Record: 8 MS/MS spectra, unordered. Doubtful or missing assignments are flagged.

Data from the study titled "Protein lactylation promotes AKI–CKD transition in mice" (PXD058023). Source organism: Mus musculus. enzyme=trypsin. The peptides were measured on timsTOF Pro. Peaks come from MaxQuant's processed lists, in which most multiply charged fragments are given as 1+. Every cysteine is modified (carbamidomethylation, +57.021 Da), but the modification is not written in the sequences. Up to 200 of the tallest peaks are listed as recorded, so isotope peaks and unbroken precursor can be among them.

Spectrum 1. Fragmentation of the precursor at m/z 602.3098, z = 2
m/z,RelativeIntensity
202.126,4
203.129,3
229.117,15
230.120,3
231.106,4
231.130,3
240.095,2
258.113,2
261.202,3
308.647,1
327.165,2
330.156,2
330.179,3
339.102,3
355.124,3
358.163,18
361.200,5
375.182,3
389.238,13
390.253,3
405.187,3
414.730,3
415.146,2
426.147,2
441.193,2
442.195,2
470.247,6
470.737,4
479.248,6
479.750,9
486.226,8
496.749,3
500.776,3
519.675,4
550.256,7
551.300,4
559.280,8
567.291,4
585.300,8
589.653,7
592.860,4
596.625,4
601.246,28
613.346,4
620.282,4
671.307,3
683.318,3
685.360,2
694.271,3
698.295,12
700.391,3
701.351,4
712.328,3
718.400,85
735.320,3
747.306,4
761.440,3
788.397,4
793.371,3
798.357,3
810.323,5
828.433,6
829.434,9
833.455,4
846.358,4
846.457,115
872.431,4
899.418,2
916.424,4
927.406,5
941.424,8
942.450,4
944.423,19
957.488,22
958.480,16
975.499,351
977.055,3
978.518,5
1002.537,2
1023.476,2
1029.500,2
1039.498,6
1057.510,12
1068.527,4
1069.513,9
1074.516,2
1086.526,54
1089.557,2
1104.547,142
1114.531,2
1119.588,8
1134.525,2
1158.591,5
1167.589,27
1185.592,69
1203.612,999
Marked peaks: 389.238 y3, 718.400 y5, 846.457 y6, 975.499 y7, 1104.547 y8, 229.117 b2, 358.163 b3, 486.226 b4, 944.423 b7, 1057.510 b8, 700.391 y5-H2O, 829.434 y6-NH3, 414.730 y6-H2O++, 957.488 y7-H2O, 479.248 y7-H2O++, 1086.526 y8-H2O, 798.357 b6-NH3, 927.406 b7-NH3, 1039.498 b8-H2O, 916.424 a7, 1203.612 p, 230.120 b2 13C
Match: VEEQDK(+86.04)EIK
Confidence in the match: 85%

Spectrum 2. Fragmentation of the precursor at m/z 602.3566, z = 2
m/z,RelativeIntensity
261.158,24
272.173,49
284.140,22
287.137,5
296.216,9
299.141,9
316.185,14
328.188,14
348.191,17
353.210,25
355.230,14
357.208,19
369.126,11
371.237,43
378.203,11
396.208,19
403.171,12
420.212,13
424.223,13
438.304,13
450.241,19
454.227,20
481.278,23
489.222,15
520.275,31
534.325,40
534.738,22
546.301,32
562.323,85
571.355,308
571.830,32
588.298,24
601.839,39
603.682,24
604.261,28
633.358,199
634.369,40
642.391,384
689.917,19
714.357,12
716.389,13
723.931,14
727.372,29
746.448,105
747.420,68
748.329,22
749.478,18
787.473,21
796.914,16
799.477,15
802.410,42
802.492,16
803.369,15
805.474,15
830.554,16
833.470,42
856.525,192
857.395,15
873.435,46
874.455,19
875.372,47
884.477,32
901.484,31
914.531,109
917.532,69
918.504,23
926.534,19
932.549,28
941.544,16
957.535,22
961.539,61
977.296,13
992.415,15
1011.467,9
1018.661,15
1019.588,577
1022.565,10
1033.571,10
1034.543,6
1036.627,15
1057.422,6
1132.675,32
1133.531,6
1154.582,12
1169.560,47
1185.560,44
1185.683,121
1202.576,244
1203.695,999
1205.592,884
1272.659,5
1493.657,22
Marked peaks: 272.173 y2, 371.237 y3, 571.355 y5, 642.391 y6, 856.525 y7, 1019.588 y8, 1132.675 y9, 348.191 b3, 562.323 b4, 633.358 b5, 746.448 b6, 833.470 b7, 932.549 b8, 914.531 b8-H2O, 534.325 a4
Match: ALYK(+86.04)AISVPR
Confidence in the match: 90%

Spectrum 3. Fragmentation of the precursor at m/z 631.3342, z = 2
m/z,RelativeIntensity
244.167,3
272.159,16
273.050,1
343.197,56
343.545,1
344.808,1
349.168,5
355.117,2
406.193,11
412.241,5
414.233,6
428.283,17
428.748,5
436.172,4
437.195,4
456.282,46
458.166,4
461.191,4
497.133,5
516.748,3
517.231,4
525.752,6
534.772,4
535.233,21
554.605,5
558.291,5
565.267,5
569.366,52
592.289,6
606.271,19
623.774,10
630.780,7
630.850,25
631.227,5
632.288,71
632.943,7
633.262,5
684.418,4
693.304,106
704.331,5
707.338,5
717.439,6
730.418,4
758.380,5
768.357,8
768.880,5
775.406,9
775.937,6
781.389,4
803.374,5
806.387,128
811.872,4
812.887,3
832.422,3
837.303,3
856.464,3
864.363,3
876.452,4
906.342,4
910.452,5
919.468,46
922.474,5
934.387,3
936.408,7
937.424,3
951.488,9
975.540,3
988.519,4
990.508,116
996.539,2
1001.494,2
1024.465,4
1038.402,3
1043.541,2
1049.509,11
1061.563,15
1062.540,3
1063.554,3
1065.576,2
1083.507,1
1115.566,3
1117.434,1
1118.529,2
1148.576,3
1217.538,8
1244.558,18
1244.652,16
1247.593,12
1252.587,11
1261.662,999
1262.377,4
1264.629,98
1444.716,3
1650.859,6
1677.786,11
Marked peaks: 349.168 y3, 406.193 y4, 535.233 y5, 606.271 y6, 693.304 y7, 806.387 y8, 919.468 y9, 990.508 y10, 272.159 b2, 343.197 b3, 456.282 b4, 569.366 b5, 856.464 b8, 428.748 b8++, 1115.566 b11, 517.231 y5-H2O, 1043.541 y11-H2O, 244.167 a2, 428.283 a4, 1261.662 p
Match: K(+72.02)AAIISAEGDSK
Confidence in the match: 90%

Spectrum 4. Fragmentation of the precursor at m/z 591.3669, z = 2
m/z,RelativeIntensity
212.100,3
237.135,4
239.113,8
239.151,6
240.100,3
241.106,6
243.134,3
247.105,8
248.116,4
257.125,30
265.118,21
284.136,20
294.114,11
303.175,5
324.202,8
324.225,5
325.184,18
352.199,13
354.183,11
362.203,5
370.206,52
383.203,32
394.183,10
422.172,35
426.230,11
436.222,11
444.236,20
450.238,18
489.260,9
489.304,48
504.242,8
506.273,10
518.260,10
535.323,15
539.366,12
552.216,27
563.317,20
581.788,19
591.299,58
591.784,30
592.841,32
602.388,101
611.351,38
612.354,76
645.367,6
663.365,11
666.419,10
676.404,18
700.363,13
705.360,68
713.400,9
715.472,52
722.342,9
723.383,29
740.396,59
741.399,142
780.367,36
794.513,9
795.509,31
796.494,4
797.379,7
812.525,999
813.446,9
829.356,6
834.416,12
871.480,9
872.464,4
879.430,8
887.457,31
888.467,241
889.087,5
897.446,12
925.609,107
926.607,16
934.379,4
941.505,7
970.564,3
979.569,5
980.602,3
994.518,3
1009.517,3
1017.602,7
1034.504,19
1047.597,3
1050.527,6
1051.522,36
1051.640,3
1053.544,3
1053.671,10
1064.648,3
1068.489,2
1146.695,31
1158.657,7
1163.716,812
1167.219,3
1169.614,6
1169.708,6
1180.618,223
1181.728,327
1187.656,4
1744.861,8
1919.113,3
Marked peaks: 489.304 y3, 602.388 y4, 715.472 y5, 812.525 y6, 925.609 y7, 1053.671 y8, 257.125 b2, 370.206 b3, 239.113 b2-H2O, 240.100 b2-NH3, 352.199 b3-H2O, 450.238 b4-NH3, 563.317 b5-NH3, 676.404 b6-NH3, 1017.602 b8-H2O, 1181.728 p, 666.419 int. PILK(+86.04)Q, 926.607 y7 13C
Match: QQIPILK(+86.04)QK
Confidence in the match: 80%
Could also be: QQIPILKQK(+86.04) (confidence 10%)

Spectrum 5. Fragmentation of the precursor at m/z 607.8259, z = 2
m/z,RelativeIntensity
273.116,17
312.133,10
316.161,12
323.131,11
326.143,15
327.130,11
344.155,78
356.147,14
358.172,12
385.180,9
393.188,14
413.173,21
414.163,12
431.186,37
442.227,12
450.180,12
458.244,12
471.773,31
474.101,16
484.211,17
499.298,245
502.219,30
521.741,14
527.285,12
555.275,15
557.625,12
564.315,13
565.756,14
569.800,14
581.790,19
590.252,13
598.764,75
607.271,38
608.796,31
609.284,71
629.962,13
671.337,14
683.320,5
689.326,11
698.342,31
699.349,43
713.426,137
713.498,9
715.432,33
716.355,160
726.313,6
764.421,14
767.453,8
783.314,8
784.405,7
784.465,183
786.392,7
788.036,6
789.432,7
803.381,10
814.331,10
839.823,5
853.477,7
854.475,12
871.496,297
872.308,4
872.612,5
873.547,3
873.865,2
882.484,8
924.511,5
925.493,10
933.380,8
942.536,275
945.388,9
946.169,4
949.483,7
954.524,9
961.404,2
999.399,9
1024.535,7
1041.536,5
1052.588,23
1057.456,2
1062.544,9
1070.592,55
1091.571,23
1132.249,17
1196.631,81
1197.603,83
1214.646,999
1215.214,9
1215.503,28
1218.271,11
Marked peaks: 499.298 y4, 713.426 y5, 784.465 y6, 871.496 y7, 942.536 y8, 471.773 y8++, 1070.592 y9, 564.315 y10++, 273.116 b3, 344.155 b4, 431.186 b5, 502.219 b6, 716.355 b7, 853.477 y7-H2O, 854.475 y7-NH3, 924.511 y8-H2O, 925.493 y8-NH3, 1052.588 y9-H2O, 527.285 y9-NH3++, 326.143 b4-H2O, 327.130 b4-NH3, 413.173 b5-H2O, 414.163 b5-NH3, 484.211 b6-H2O, 698.342 b7-H2O, 316.161 a4, 1214.646 p, 358.172 int. QASA
Match: SGQASAK(+86.04)PNLR
Confidence in the match: 90%

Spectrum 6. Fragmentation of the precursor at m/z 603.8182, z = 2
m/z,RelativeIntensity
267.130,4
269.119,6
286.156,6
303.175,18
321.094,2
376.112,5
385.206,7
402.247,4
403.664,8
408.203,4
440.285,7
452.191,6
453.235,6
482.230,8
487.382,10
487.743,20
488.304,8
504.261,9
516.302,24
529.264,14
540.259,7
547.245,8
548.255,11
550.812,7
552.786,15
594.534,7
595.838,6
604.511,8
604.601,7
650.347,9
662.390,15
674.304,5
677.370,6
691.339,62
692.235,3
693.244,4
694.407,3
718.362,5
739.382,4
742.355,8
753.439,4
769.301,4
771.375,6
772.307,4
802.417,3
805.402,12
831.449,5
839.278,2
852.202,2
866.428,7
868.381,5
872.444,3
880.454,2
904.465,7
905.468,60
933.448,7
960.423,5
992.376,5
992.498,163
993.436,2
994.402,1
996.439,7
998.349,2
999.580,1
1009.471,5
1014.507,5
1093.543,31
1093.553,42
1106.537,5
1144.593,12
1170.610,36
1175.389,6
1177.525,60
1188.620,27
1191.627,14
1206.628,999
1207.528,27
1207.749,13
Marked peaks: 303.175 y2, 402.247 y3, 691.339 y6, 905.468 y7, 453.235 y7++, 992.498 y8, 1093.553 y9, 516.302 b4, 718.362 b6, 805.402 b7, 904.465 b8, 286.156 y2-NH3, 674.304 y6-NH3, 487.743 y8-H2O++, 1014.507 b9-H2O, 488.304 a4, 1206.628 p
Match: ITSK(+86.04)SDSVQR
Confidence in the match: 90%

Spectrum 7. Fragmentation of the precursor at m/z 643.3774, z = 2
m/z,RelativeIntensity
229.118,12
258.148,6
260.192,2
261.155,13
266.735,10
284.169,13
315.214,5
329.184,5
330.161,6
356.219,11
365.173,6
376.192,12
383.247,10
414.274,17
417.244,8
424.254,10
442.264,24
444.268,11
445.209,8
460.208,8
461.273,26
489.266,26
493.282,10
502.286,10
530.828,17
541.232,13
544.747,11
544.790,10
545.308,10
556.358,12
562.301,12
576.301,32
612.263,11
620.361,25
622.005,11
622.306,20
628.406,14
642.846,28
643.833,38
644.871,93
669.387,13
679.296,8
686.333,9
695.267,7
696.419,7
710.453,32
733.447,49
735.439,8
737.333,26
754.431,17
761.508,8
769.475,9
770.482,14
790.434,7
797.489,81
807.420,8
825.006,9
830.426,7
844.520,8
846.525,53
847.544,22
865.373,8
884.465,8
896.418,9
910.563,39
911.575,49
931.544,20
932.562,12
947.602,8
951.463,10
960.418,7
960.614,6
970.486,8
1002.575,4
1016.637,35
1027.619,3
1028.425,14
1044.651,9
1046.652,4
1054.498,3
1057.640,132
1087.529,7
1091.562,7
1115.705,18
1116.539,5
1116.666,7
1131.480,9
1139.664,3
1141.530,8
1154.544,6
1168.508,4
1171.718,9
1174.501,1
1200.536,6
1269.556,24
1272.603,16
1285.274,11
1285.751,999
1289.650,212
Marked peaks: 284.169 y2, 710.453 y5, 797.489 y6, 910.563 y7, 1057.640 y8, 229.118 b2, 376.192 b3, 489.266 b4, 576.301 b5, 790.434 b6, 1002.575 b8, 1139.664 b9, 493.282 b8-NH3++, 461.273 a4, 1285.751 p
Match: DLFISK(+86.04)IVHK
Confidence in the match: 85%

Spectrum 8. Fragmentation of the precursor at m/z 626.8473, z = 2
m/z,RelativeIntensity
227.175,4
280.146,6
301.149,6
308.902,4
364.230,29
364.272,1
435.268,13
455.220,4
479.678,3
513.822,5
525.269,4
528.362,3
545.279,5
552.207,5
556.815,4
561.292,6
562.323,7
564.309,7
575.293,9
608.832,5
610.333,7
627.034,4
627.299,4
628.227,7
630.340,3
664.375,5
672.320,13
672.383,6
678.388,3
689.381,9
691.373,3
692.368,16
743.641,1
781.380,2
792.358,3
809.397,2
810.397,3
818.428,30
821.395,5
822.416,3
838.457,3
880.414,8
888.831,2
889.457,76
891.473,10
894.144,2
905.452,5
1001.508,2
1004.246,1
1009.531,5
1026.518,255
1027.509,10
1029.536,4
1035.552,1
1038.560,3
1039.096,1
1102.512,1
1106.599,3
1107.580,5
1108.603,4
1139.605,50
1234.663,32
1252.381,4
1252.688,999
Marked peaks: 689.381 y5, 818.428 y6, 889.457 y7, 1026.518 y8, 1139.605 y9, 227.175 b2, 364.230 b3, 435.268 b4, 564.309 b5, 692.368 b6, 1035.552 b8, 561.292 y9-H2O++, 545.279 b9-NH3++, 664.375 a6, 1252.688 p
Match: ILHAEQEK(+86.04)AK
Confidence in the match: 85%